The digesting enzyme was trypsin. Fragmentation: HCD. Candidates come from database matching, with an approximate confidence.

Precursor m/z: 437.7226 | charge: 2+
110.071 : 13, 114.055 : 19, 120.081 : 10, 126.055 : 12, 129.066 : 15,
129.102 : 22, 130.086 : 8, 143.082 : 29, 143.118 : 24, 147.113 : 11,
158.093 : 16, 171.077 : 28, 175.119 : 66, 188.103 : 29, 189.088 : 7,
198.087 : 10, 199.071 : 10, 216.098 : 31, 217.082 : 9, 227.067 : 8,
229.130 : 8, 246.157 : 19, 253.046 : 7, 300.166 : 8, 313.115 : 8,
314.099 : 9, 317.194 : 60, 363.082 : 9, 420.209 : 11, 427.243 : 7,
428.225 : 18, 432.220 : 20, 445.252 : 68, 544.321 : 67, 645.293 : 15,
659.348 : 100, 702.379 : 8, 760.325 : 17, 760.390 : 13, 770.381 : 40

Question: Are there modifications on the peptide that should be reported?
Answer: No reportable modification.

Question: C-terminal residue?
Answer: R, that is, arginine.

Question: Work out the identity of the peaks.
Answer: 143.082: AA internal; 158.093: y1-NH3+; 175.119: y1+; 188.103: a2+; 189.088: TD-CO internal; 198.087: b2-H2O+; 199.071: b2-NH3+; 216.098: b2+; 217.082: TD internal; 229.130: y2-NH3+; 246.157: y2+; 300.166: y3-NH3+; 313.115: b3-H2O+; 314.099: b3-NH3+; 317.194: y3+; 427.243: y4-H2O+; 428.225: y4-NH3+; 445.252: y4+; 544.321: y5+; 659.348: y6+; 760.390: y7+

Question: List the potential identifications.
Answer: NTDVQAAR
Reliability: 0.99
Also possible: none close